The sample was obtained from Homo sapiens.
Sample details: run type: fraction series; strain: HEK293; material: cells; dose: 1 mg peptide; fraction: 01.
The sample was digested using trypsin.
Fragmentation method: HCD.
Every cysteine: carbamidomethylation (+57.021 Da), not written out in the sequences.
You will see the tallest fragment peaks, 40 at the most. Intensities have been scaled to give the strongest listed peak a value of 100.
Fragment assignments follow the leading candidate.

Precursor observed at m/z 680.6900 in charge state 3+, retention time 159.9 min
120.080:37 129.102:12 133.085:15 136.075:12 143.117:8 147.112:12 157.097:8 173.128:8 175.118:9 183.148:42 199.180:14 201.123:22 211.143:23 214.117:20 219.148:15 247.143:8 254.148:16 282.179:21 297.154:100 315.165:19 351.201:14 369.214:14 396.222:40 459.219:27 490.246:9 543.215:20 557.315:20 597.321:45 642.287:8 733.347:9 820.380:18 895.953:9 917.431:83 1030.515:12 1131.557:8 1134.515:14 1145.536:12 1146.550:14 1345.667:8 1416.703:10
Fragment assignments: 147.112 -> y1, 490.246 -> y4, 733.347 -> y6, 820.380 -> y7, 917.431 -> y8, 459.219 -> y8(2+), 1030.515 -> y9, 1145.536 -> y10, 1345.667 -> y12, 1416.703 -> y13, 214.117 -> b2, 315.165 -> b3, 129.102 -> y1-18, 297.154 -> b3-18, 396.222 -> b4-18, 173.128 -> int(TV-28), 183.148 -> int(PI-28), 201.123 -> int(TV), 211.143 -> int(PI), 282.179 -> int(PIA), 369.214 -> int(PIAS), 543.215 -> int(PSGWD), 597.321 -> int(PIASID), 642.287 -> int(PSGWDV)
Rank 1: [+43.0058]-GLTVPIASIDIPSGWDVEK [99%]
Error: -4.6 ppm
Intensity explained: 73%
Bond coverage: 11 of 18
Protein match: NAD(P)H-hydrate epimerase (NAXE, Q8NCW5)
Residues: 209-227
Taxon: Homo sapiens
Neutral mass: 2039.048 Da
Order not fixed by the main ion series: G1-L2, V4-I6, S8-I9, G14-W15, D16-E18